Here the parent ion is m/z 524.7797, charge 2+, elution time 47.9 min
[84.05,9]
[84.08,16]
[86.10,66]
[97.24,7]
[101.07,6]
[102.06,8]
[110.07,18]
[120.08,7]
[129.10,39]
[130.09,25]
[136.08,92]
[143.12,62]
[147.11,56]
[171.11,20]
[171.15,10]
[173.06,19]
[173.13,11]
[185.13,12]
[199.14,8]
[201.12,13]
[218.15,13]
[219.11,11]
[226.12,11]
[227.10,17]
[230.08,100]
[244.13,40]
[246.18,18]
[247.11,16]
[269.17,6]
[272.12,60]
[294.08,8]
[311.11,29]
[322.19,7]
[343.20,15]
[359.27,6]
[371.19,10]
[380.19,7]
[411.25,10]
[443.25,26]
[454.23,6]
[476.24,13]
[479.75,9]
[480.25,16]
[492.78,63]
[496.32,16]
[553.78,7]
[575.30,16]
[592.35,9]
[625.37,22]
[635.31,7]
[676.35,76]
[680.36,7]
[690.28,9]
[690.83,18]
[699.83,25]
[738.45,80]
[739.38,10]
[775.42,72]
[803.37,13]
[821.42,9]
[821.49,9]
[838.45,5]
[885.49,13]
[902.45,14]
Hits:
* YM[Oxidation]IEHLVK 0.99
Elemental formula: C48H77N11O13S | Share of listed intensity explained: 47% | Bonds covered: 7 of 7 | From protein: Serine/threonine-protein kinase polo (polo, P52304) | Measured neutral mass: 1047.545 Da | Residues whose order the peaks leave open: none
Explained peaks:
E-H2O immonium: 84.05
K-NH3 immonium: 84.08
L/I immonium: 86.10
E immonium: 102.06
H immonium: 110.07
y1-H2O+: 129.10
y1-NH3+: 130.09
Y immonium: 136.08
y1+: 147.11
y2+: 246.18
b2-CH4SO+: 247.11
b2+: 311.11
y3+: 359.27
int(IEH): 380.19
y7-CH4SO++: 411.25
y7++: 443.25
parent-CH4SO++: 492.78
y4+: 496.32
y5+: 625.37
y6+: 738.45
b6-CH4SO+: 739.38
b6+: 803.37
y7-CH4SO+: 821.49
b7-CH4SO+: 838.45
y7+: 885.49
b7+: 902.45

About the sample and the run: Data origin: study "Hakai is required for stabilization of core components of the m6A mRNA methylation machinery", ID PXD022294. Species of origin: Drosophila melanogaster. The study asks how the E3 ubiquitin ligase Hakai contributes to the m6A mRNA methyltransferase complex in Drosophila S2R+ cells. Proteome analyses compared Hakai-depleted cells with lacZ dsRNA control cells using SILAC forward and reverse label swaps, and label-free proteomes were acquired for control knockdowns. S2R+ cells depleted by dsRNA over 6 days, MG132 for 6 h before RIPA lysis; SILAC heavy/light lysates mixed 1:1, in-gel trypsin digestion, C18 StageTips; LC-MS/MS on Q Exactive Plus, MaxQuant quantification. The sample: strain: S2R+; material: cells; silac mix: Hakai knockdown (heavy) vs lacZ control knockdown (light), forward. Proteolytic enzyme: trypsin. How were the spectra acquired? On Q Exactive Plus, using HCD.